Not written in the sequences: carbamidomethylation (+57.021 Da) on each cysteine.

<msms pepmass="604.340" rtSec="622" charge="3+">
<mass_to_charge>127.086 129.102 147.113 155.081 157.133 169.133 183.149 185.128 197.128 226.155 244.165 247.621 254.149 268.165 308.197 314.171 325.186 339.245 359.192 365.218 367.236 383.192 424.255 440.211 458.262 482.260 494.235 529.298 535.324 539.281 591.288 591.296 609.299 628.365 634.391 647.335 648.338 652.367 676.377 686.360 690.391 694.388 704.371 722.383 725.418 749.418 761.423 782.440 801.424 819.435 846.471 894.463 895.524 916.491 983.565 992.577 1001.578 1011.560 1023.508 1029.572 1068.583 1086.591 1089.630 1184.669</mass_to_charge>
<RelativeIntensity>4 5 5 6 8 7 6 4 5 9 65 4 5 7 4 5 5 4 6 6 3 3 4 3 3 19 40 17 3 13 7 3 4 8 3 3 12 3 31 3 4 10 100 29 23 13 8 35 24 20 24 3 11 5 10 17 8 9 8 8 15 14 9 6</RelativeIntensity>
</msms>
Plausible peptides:
* EPERPLPPLGPVAVDPK, probability 99%
Bonds covered: 12 of 16 | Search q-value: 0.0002
Peak identities: 127.086: internal GP-CO | 129.102: y1-H2O | 147.113: y1 | 155.081: internal GP | 169.133: internal PV-CO | 197.128: internal PV | 226.155: y2-H2O | 244.165: y2 | 247.621: b4-H2O++ | 254.149: internal GPV | 268.165: internal PLG | 308.197: internal PLP | 325.186: internal GPVA | 359.192: y3 | 365.218: internal PPLG | 367.236: internal LGPV | 383.192: internal AVDP | 458.262: y4 | 482.260: internal PVAVD | 494.235: b4-H2O | 529.298: y5 | 535.324: internal PLGPVA | 591.288: b5-H2O | 609.299: b5 | 628.365: y6 | 690.391: internal PERPLP | 694.388: a6 | 704.371: b6-H2O | 722.383: b6 | 725.418: y7 | 782.440: y8 | 801.424: b7-H2O | 819.435: b7 | 895.524: y9 | 916.491: b8 | 992.577: y10 | 1001.578: a9 | 1011.560: b9-H2O | 1029.572: b9 | 1068.583: b10-H2O | 1086.591: b10 | 1089.630: y11

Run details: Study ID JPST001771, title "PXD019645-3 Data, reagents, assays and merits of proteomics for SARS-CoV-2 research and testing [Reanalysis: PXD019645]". Sample conditions: material: cells. Proteins were proteolysed with trypsin. Tandem mass spectra were obtained on Orbitrap Fusion Lumos.